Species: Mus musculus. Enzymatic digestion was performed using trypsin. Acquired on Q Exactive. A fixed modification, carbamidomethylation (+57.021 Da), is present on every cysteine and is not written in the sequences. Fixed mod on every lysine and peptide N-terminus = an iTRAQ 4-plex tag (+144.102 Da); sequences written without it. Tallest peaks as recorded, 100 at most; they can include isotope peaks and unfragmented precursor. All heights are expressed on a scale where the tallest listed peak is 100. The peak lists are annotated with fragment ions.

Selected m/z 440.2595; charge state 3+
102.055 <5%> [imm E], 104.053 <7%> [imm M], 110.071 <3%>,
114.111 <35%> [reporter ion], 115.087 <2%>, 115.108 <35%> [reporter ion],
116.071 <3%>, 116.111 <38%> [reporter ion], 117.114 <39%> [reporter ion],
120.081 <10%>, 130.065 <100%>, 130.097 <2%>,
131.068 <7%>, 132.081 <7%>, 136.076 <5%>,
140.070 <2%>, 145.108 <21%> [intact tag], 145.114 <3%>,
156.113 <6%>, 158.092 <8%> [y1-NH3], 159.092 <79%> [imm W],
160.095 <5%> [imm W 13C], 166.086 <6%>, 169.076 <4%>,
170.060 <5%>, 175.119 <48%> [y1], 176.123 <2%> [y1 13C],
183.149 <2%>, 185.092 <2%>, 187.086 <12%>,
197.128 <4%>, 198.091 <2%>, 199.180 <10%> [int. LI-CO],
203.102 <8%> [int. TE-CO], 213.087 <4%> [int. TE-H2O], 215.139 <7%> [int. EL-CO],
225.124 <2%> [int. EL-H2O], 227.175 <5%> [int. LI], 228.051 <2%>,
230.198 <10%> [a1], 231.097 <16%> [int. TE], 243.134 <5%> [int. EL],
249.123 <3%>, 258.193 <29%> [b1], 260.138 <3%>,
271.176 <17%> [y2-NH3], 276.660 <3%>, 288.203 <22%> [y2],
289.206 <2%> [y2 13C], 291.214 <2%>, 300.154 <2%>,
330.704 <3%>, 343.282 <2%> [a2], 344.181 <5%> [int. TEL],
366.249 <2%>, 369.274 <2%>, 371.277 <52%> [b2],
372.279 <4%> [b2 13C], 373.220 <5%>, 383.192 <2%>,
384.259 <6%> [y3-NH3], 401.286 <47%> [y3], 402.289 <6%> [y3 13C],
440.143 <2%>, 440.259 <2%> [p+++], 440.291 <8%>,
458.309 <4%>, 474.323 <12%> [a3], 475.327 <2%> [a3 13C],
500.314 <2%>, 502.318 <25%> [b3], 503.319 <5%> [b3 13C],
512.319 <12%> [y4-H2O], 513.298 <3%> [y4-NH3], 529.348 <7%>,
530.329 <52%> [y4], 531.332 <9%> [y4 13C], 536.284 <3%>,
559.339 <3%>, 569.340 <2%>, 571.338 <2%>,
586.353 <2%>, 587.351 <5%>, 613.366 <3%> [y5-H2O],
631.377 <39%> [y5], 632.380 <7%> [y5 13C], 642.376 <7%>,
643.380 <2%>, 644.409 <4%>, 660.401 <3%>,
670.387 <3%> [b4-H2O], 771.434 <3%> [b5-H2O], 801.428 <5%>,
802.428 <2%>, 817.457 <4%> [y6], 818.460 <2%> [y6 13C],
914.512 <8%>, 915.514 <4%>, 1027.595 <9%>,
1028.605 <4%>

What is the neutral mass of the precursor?
With 1.00728 as the proton mass, (m/z − 1.00728) × 3 = 1317.757 Da.

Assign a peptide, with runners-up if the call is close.
ILMWTELIR 0.99